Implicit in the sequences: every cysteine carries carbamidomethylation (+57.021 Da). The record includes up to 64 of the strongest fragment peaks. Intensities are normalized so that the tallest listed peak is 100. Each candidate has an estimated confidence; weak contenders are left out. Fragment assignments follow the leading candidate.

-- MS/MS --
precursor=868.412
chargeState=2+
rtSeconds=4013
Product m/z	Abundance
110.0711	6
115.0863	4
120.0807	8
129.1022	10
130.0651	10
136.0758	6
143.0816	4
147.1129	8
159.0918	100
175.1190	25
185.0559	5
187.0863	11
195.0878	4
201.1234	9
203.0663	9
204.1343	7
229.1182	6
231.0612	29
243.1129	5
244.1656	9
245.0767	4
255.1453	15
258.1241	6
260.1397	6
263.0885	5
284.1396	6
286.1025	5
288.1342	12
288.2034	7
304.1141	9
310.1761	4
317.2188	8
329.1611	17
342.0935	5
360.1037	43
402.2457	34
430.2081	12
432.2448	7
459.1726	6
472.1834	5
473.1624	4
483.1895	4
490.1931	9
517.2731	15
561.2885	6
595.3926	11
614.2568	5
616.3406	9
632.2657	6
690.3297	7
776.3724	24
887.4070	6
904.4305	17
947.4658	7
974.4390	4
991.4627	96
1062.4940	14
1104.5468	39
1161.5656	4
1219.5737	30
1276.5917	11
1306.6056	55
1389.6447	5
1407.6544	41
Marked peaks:
175.1190	y1
288.2034	y2
402.2457	y3
517.2731	y4
616.3406	y5
776.3724	y6
904.4305	y7
991.4627	y8
1104.5468	y9
1219.5737	y10
1306.6056	y11
1407.6544	y12
143.0816	b2
329.1611	b3
430.2081	b4
632.2657	b6
887.4070	y7-NH3
974.4390	y8-NH3
1389.6447	y12-H2O
614.2568	b6-H2O
115.0863	a2
185.0559	internal SD-H2O
201.1234	internal IS
203.0663	internal SD
229.1182	internal DI
258.1241	internal AW
260.1397	internal WT-CO
286.1025	internal TSD-H2O
288.1342	internal WT
304.1141	internal TSD
490.1931	internal WTSD
159.0918	imm W
Best match: AAWTSDISQCVDNIR [90%]
PTMs: only the fixed ones | Explained intensity: 68% | Backbone bonds with an ion: 13 of 14 | Protein's organism: Homo sapiens

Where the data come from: This sample is of Homo sapiens origin. Sample details: clinical group: histologically normal; time: adult; material: frontal cortex; extract: basic reversed-phase peptide fractionation; method: basic reversed-phase fractionation, LTQ Orbitrap Elite; fraction: 08. Cleaved with trypsin. Tandem mass spectra were obtained by HCD.